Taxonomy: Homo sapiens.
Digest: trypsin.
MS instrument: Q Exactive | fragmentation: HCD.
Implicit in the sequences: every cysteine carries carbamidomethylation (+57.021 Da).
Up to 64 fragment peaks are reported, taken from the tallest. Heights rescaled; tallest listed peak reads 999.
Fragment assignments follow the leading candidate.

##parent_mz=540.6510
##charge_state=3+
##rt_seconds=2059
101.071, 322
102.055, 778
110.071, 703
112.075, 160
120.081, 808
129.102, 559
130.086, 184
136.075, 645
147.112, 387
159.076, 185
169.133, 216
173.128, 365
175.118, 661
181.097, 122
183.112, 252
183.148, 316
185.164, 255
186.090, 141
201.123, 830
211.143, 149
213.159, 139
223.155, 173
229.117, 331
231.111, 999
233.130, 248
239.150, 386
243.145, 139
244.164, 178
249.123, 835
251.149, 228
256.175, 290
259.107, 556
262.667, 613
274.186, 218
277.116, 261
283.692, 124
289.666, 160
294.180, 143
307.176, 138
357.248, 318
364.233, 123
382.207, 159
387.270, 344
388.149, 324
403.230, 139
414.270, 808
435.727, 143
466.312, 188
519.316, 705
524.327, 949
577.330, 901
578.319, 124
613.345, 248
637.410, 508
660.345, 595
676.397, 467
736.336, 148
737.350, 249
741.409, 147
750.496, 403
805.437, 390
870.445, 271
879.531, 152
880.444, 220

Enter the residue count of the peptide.
Length: 13 residues.

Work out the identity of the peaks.
imm. Q 101.071 | imm. E 102.055 | imm. H 110.071 | y1 175.118 | b2-NH3 239.150 | b2 256.175 | y4++ 262.667 | y2 274.186 | b5++ 307.176 | int(LLH) 364.233 | y3 387.270 | b7++ 435.727 | b4 466.312 | precursor-CH4SO+++ 519.316 | y4 524.327 | b5 613.345 | y5 637.410 | b6 741.409 | y6 750.496 | b7 870.445 | y7 879.531

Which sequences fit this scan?
  VRPIM(+15.99)QELLHIVR (prob. 99%)

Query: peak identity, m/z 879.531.
m/z 879.531 is y7: the last 7 residues (ELLHIVR), charge 1+.